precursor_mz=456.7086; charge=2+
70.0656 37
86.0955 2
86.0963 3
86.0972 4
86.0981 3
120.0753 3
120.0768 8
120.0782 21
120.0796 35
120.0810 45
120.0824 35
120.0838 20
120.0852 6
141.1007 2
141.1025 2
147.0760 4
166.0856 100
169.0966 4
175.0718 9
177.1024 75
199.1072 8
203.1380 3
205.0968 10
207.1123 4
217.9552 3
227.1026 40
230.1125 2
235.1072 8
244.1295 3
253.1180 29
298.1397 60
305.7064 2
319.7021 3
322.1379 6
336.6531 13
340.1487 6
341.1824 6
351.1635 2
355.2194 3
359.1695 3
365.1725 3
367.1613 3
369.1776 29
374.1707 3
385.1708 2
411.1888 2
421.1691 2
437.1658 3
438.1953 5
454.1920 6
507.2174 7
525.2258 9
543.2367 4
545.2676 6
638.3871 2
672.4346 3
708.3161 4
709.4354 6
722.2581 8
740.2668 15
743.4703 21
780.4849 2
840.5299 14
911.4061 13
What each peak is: y1 at 166.0856, y2 at 253.1180, y3 at 340.1487, y4 at 411.1888, y7 at 708.3161, b2 at 205.0968, y2-H2O at 235.1072, y3-H2O at 322.1379, a2 at 177.1024, int SS-CO at 147.0760, int SS at 175.0718, int PE-CO at 199.1072, int PE at 227.1026, int AAS at 230.1125, int PEA at 298.1397, int PEAA at 369.1776, int FPE at 374.1707, int PEAASS at 543.2367, imm P at 70.0656, imm F at 120.0810
Possible sequences:
  GFPEAASSF, 99%
Modifications: none | Molecular formula: C42H57N9O14 | Calculated monoisotopic mass: 911.4025 Da | Error: +0.2 ppm | Matched intensity: 60% | Precursor neutral mass: 911.403 Da

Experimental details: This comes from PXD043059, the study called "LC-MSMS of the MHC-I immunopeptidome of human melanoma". Sample organism: Homo sapiens. The sample: extract: MHC class I immunoprecipitated peptides. The workflow contained no protease digestion step. Spectrometer: orbitrap.